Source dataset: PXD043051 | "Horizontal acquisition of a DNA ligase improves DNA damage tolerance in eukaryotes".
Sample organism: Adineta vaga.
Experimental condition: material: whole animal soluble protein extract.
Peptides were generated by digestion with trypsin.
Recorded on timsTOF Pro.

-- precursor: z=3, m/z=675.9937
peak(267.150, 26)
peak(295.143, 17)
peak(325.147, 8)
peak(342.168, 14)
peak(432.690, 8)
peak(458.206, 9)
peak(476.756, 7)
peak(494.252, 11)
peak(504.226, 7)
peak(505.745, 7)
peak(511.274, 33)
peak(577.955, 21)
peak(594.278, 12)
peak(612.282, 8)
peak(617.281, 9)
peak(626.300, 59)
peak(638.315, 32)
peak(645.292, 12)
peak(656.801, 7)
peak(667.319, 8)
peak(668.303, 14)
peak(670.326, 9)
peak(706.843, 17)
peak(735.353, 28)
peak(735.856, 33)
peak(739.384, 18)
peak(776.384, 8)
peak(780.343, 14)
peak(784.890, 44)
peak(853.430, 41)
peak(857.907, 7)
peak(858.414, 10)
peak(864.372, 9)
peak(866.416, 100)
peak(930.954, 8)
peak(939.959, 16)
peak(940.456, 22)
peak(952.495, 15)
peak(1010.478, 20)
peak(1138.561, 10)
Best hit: FFYVGHHGEVNIDQAHR (99%)
Mods: none; Explained intensity: 76%; Neutral mass: 2024.959 Da; Residues the ladder does not order: G8-E9, Q14-A15, H16-R17
Peaks accounted for: 511.274 (y4), 626.300 (y5), 739.384 (y6), 853.430 (y7), 952.495 (y8), 476.756 (y8(2+)), 1138.561 (y10), 638.315 (y11(2+)), 706.843 (y12(2+)), 735.353 (y13(2+)), 784.890 (y14(2+)), 866.416 (y15(2+)), 939.959 (y16(2+)), 295.143 (b2), 458.206 (b3), 857.907 (b15(2+)), 494.252 (y4-NH3), 776.384 (y14-NH3(2+)), 930.954 (y16-H2O(2+)), 267.150 (a2), 670.326 (p-NH3(3+)), 735.856 (y13(2+) iso1), 858.414 (b15(2+) iso1), 940.456 (y16(2+) iso1)